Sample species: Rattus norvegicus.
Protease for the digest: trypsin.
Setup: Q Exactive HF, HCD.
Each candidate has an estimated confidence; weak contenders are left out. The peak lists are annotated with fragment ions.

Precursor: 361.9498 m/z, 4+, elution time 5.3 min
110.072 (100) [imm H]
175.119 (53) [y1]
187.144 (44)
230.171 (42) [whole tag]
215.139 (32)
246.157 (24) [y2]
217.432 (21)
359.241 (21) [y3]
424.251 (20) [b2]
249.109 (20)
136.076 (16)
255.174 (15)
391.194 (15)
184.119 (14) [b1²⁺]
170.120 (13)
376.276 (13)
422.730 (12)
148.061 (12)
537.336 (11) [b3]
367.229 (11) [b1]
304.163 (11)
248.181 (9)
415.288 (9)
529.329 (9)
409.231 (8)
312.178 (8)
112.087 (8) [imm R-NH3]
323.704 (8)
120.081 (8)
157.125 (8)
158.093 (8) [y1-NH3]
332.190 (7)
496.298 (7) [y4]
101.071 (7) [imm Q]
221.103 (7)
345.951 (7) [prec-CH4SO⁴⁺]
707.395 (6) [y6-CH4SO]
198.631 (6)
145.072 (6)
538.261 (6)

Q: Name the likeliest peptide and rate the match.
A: {"[+229.1629]-HGIHM[+15.9949]QHIAR": 0.99}

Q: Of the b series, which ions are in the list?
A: b1, b2 and b3.

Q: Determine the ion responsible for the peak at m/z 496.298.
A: The signal at m/z 496.298 is annotated y4: the last 4 residues (HIAR), charge 1+.

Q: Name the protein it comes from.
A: Low molecular weight phosphotyrosine protein phosphatase (Acp1, P41498), residues 67 to 76.